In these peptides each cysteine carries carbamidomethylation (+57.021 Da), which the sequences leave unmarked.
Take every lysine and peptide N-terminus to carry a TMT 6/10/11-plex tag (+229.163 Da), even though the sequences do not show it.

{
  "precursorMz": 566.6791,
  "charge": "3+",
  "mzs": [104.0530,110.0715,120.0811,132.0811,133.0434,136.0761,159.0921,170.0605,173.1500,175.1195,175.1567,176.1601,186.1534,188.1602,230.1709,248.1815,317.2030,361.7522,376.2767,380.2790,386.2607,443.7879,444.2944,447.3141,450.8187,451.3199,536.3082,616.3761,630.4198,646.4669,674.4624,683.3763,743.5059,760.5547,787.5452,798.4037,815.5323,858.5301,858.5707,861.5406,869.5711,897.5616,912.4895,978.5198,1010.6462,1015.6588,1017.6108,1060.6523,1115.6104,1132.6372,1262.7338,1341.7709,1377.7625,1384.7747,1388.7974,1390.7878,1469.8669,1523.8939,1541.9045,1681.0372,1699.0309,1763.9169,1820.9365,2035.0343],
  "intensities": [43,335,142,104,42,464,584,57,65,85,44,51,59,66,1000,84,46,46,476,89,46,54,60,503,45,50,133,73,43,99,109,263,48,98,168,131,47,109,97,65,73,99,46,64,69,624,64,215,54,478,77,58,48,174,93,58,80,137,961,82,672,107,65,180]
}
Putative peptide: SKLLDFCK
ID confidence: high
Modified residues: only the fixed ones; Calculated mass: 1697.0154 Da; Matched intensity: 31%; Bonds covered: 7 of 7; Neutral mass: 1697.015 Da
What each peak is: y1 (376.2767); y2 (536.3082); y3 (683.3763); y4 (798.4037); b1 (317.2030); b2 (674.4624); b3 (787.5452); b4 2+ (450.8187); b5 (1015.6588); a2 (646.4669); imm F (120.0811); imm C(cam) (133.0434); intact tag (230.1709); b4 2+ iso1 (451.3199)

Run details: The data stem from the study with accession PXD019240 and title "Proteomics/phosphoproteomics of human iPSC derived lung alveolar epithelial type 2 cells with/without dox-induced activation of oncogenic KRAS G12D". Species sampled: Homo sapiens. The protease here was trypsin. MS instrument: Q Exactive HF-X. Processing: isotope clusters collapsed and converted to charge 1; other peaks left as measured.